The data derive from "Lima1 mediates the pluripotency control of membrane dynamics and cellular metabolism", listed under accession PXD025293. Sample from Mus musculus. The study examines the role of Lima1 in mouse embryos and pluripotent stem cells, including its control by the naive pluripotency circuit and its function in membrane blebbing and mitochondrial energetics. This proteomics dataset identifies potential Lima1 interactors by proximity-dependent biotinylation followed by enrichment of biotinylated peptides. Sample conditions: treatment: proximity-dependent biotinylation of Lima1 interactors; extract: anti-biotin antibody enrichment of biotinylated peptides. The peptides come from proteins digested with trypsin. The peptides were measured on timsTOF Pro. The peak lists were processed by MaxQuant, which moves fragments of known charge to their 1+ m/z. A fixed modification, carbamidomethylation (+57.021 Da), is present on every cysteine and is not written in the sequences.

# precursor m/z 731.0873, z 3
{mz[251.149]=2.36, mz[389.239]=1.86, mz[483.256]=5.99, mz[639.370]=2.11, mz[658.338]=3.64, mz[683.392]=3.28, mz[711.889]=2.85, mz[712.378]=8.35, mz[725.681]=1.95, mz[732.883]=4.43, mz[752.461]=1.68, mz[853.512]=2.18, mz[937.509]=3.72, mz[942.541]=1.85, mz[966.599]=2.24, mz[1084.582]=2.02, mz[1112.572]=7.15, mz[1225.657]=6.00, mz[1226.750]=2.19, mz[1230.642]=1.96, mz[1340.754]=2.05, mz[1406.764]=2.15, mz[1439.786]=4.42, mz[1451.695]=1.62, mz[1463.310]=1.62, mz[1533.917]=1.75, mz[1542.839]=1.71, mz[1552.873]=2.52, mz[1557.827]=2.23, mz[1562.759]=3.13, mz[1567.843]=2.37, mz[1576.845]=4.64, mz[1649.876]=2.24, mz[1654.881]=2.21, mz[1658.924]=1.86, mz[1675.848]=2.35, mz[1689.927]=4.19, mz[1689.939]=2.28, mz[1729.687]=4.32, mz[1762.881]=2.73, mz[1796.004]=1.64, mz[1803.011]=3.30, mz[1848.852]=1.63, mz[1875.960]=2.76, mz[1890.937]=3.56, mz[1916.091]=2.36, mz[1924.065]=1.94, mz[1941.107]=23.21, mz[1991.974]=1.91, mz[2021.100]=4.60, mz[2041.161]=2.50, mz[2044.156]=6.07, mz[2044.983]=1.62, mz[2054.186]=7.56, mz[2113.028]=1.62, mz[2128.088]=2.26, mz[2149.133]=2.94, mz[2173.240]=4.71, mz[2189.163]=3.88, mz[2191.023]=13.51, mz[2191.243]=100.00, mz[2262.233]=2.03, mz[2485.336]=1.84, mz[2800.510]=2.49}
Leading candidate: HLESEKLAQILAARELEIK
Probability correct: 55%
Runners-up: HLESEKLQAILAARELEIK 5%
Annotated peaks (top candidate): 389.239 [y3]; 1941.107 [y17]; 2054.186 [y18]; 251.149 [b2]; 1689.927 [b15]; 1803.011 [b16]; 1924.065 [y17-NH3]; 2191.243 [p]